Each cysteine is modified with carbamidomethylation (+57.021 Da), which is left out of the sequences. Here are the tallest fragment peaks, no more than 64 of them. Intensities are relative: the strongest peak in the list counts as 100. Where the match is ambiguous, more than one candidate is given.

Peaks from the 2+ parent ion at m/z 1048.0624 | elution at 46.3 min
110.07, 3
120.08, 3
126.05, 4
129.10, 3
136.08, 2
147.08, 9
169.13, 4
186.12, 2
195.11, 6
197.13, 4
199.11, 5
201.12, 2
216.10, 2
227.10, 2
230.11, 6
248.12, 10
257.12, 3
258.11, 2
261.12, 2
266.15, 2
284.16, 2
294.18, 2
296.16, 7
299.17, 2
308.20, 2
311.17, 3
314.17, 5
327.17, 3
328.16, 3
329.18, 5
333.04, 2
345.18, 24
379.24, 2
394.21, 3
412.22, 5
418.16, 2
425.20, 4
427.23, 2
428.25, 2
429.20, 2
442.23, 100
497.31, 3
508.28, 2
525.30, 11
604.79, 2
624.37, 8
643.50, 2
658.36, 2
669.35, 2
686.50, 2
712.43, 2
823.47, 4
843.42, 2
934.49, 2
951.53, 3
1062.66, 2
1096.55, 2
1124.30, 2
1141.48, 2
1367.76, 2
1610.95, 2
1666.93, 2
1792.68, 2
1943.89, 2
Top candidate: PVSQLVAQQVTQQFVPPTQ
Certainty: 99%
Molecular formula: C94H151N25O29 | Monoisotopic mass: 2094.1110 Da | Error: -0.3 ppm | Explained intensity: 79% | Bond coverage: 11 of 18 | Residues the ladder does not order: P1-V2, A7-Q8, V10-V15
What each peak is: {"147.08": "y(1)", "248.12": "y(2)", "345.18": "y(3)", "442.23": "y(4)", "197.13": "b(2)", "284.16": "b(3)", "412.22": "b(4)", "525.30": "b(5)", "624.37": "b(6)", "823.47": "b(8)", "951.53": "b(9)", "230.11": "y(2)-H2O", "327.17": "y(3)-H2O", "425.20": "y(4)-NH3", "266.15": "b(3)-H2O", "394.21": "b(4)-H2O", "508.28": "b(5)-NH3", "934.49": "b(9)-NH3", "169.13": "a(2)", "497.31": "a(5)", "195.11": "int PP", "199.11": "int PT", "201.12": "int VT", "216.10": "int SQ", "294.18": "int VPP", "296.16": "int PPT", "299.17": "int VAQ", "311.17": "int SQL-H2O", "328.16": "int AQQ", "329.18": "int SQL", "427.23": "int VAQQ", "428.25": "int VSQL", "120.08": "F immonium"}

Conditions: Tandem mass spectra were obtained by HCD. Source: synthetic peptides.